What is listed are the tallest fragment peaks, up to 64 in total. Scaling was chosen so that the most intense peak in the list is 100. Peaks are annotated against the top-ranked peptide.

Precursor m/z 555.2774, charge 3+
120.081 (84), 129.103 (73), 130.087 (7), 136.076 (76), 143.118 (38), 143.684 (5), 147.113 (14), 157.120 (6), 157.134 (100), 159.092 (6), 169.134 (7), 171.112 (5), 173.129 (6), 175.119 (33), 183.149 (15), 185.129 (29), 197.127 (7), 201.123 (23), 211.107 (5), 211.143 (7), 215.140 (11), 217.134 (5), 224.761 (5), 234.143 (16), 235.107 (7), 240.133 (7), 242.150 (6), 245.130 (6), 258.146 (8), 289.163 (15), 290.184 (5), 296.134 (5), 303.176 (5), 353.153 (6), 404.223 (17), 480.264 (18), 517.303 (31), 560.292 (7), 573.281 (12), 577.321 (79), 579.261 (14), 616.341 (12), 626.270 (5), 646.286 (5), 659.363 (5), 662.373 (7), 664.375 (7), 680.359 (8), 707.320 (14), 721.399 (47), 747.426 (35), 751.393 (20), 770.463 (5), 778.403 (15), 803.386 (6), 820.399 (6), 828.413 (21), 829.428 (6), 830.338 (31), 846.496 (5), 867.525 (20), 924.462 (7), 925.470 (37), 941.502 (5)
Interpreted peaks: y(1) = 175.119, y(2) = 303.176, y(3) = 404.223, y(4) = 517.303, y(5) = 664.375, y(6) = 721.399, b(2) = 296.134, b(3) = 353.153, b(8) = 830.338, b(6)-H2O = 626.270, immonium F = 120.081
Rank 1: (+57.02)-THGFSGADLGFITQR
Probability: 50%
Could also be: TH(+57.02)GFSGADLGFITQR - 25%
Too few site-determining ions to place the modification firmly.

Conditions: The sample comes from Verticillium dahliae JR2. Conditions of this sample: strain: JR2; material: mycelium; medium: simulated xylem medium; time: 2 days; extract: GFP pull-down eluate. The protein sample was treated with trypsin for digestion. Spectra were acquired on Q Exactive HF. Fragment peaks have been charge-reduced to 1+ wherever their charge could be determined.